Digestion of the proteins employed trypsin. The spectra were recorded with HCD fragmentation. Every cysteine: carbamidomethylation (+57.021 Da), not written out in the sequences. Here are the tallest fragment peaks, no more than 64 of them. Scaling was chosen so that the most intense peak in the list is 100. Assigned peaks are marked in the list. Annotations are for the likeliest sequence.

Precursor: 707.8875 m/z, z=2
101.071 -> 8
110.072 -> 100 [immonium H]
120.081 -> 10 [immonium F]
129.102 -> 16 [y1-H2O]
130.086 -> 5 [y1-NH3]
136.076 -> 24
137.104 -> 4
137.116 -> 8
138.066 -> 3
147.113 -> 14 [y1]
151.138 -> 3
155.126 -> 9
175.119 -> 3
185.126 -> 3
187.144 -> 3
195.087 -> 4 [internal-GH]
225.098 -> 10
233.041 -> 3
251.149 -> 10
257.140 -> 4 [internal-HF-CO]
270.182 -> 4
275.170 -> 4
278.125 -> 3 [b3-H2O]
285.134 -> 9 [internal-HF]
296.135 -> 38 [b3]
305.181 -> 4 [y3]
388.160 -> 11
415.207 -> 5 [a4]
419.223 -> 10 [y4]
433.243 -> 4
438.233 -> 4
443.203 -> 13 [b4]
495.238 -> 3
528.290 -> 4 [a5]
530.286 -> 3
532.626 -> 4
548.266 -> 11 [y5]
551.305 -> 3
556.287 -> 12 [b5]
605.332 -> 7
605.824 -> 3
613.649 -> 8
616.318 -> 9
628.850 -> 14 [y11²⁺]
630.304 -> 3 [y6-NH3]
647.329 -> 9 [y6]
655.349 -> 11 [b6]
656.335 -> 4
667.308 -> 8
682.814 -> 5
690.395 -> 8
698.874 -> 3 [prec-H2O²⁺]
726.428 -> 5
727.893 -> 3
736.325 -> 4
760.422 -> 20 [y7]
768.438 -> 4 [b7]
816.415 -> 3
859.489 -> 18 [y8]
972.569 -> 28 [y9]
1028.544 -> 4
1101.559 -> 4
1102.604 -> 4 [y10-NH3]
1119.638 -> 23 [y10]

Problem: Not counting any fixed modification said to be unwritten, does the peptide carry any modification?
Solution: None.

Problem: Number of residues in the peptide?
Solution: Number of residues: 13.

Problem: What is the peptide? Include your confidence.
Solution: TGHFLVLVENGTK
Match probability: 99%